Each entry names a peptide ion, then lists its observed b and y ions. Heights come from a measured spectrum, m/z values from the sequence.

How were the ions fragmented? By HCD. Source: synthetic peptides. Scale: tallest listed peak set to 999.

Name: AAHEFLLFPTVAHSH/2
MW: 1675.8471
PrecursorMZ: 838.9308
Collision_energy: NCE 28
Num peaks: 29
156.0768 230 y1
243.1088 240 y2
280.1404 599 b3
380.1677 260 y3
409.1830 699 b4
451.2048 230 y4
550.2732 80 y5
556.2514 619 b5
651.3209 90 y6
669.3355 749 b6
699.3643 30 y12 2+
717.8801 50 b13 2+
748.3737 999 y7
761.3961 140 b14 2+
767.8937 450 y13 2+
782.4196 659 b7
803.4122 40 y14 2+
895.4421 759 y8
929.4880 500 b8
1008.5261 559 y9
1026.5408 30 b9
1121.6102 340 y10
1127.5884 20 b10
1226.6569 20 b11
1268.6786 330 y11
1297.6940 50 b12
1397.7212 210 y12
1434.7528 30 b13
1521.7849 20 b14

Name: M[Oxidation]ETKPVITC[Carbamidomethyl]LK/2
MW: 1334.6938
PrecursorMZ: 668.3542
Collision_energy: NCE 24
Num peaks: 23
147.1128 120 y1
260.1969 70 y2
277.0853 310 b2
378.1329 240 b3
420.2275 80 y3
458.7440 30 b8 2+
479.7914 30 y8 2+
506.2279 110 b4
521.2752 150 y4
530.3152 170 y9 2+
538.7594 70 b9 2+
595.3014 40 b10 2+
634.3593 70 y5
702.3491 30 b6
733.4277 30 y6
815.4332 90 b7
830.4804 999 y7
916.4808 50 b8
958.5754 150 y8
1059.6230 210 y9
1076.5115 80 b9
1188.6656 20 y10
1189.5956 110 b10

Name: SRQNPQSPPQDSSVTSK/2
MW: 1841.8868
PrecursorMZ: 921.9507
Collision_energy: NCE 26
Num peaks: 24
147.1128 35 y1
234.1448 188 y2
244.1404 24 b2
335.1925 329 y3
434.2609 24 y4
486.2419 247 b4
521.2930 35 y5
608.3250 646 y6
705.3239 47 b13 2+
711.3533 247 b6
723.3519 59 y7
798.3853 999 b7
805.3819 153 b15 2+
848.8979 106 b16 2+
878.4346 35 y16 2+
948.4633 47 y9
1045.5160 776 y10
1120.5494 47 b10
1132.5481 153 y11
1235.5763 505 b11
1322.6084 35 b12
1357.6594 82 y13
1508.7089 59 b14
1609.7565 47 b15

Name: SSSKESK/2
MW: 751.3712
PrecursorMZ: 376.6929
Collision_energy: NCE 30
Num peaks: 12
147.1128 729 y1
175.0713 400 b2
234.1448 589 y2
289.6609 250 y5 2+
333.1768 509 y6 2+
363.1874 300 y3
390.1983 30 b4
491.2824 260 y4
519.2409 260 b5
578.3144 999 y5
606.2729 140 b6
665.3464 350 y6

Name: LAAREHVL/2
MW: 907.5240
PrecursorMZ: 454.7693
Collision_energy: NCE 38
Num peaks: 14
132.1019 70 y1
185.1284 90 b2
231.1703 80 y2
271.1583 20 b5 2+
339.6877 220 b6 2+
368.2292 20 y3
412.2667 130 b4
497.2718 20 y4
541.3093 270 b5
653.3729 30 y5
678.3682 999 b6
724.4100 190 y6
777.4366 30 b7
795.4471 370 y7

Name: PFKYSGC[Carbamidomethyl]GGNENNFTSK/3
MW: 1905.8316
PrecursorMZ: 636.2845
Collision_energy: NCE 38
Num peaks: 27
147.1128 440 y1
234.1448 999 y2
245.1284 450 b2
335.1925 899 y3
340.6738 30 b6 2+
373.2234 270 b3
482.2609 480 y4
534.7320 90 b10 2+
536.2867 250 b4
596.3038 350 y5
623.3188 90 b5
656.2748 70 b12 2+
680.3402 100 b6
710.3468 559 y6
839.3893 340 y7
840.3709 200 b7
897.3923 90 b8
953.4323 190 y8
954.4138 180 b9
1010.4537 150 y9
1067.4752 250 y10
1068.4568 170 b10
1197.4994 30 b11
1227.5059 20 y11
1284.5273 50 y12
1371.5593 50 y13
1534.6227 20 y14

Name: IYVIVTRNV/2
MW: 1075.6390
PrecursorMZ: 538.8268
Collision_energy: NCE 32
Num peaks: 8
277.1547 669 b2
376.2231 200 b3
388.2303 30 y3
489.2780 250 y4
588.3464 589 y5
701.4304 859 y6
800.4988 999 y7
963.5622 200 y8

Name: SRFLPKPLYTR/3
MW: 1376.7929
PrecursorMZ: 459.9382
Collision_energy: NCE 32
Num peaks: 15
175.1190 60 y1
244.1404 60 b2
276.1666 30 y2
301.1765 20 b5 2+
325.1870 320 y5 2+
391.2088 180 b3
413.7503 50 b7 2+
439.2299 350 y3
504.2929 839 b4
552.3140 360 y4
601.3456 20 b5
649.3668 999 y5
729.4406 330 b6
777.4617 30 y6
874.5145 20 y7

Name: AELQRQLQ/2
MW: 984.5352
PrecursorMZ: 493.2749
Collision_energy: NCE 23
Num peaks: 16
147.0764 799 y1
201.0870 799 b2
260.1605 233 y2
314.1711 166 b3
363.6983 100 b6 2+
388.2191 33 y3
393.2350 666 y6 2+
420.2403 133 b7 2+
442.2296 67 b4
457.7563 67 y7 2+
544.3202 433 y4
598.3307 100 b5
672.3787 599 y5
726.3893 366 b6
785.4628 999 y6
839.4734 899 b7

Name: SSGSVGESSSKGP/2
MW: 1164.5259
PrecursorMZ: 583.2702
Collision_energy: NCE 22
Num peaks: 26
116.0706 240 y1
173.0921 440 y2
175.0713 110 b2
232.0928 30 b3
301.1870 70 y3
319.1248 190 b4
388.2191 100 y4
418.1932 300 b5
424.2114 30 y9 2+
467.7274 40 y10 2+
475.2511 110 y5
496.2382 260 y11 2+
497.2278 10 b11 2+
525.7385 100 b12 2+
539.7542 70 y12 2+
562.2831 320 y6
604.2573 120 b7
691.3257 160 y7
748.3472 999 y8
778.3214 30 b9
847.4156 220 y9
865.3534 30 b10
934.4476 60 y10
991.4691 140 y11
993.4484 300 b11
1050.4698 230 b12

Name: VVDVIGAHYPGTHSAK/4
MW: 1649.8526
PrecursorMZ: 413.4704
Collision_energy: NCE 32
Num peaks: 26
147.1128 130 y1
199.1441 180 b2
218.1499 90 y2
221.6241 10 y4 2+
305.1819 170 y3
314.1711 100 b3
333.1665 10 y9 3+
349.1850 60 y7 2+
375.8527 10 y11 3+
413.2395 40 b4
413.5474 20 y12 3+
430.7167 20 y8 2+
442.2408 90 y4
499.2462 200 y9 2+
534.7647 60 y10 2+
543.2885 90 y5
563.2755 300 y11 2+
600.3100 100 y6
619.8174 350 y12 2+
669.3517 50 y13 2+
697.3628 999 y7
726.8651 80 y14 2+
860.4261 290 y8
997.4850 40 y9
1068.5221 10 y10
1125.5436 40 y11

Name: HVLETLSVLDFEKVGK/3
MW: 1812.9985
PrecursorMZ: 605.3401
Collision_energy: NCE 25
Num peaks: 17
237.1346 375 b2
354.2080 125 y6 2+
390.7162 125 b7 2+
468.2635 375 y8 2+
517.7977 125 y9 2+
560.3402 125 y5
561.3137 250 y10 2+
580.3090 125 b5
693.3930 250 b6
707.4086 375 y6
780.4250 375 b7
789.4429 749 y14 2+
822.4356 999 y7
838.9771 250 y15 2+
879.4935 375 b8
935.5197 624 y8
1121.6201 125 y10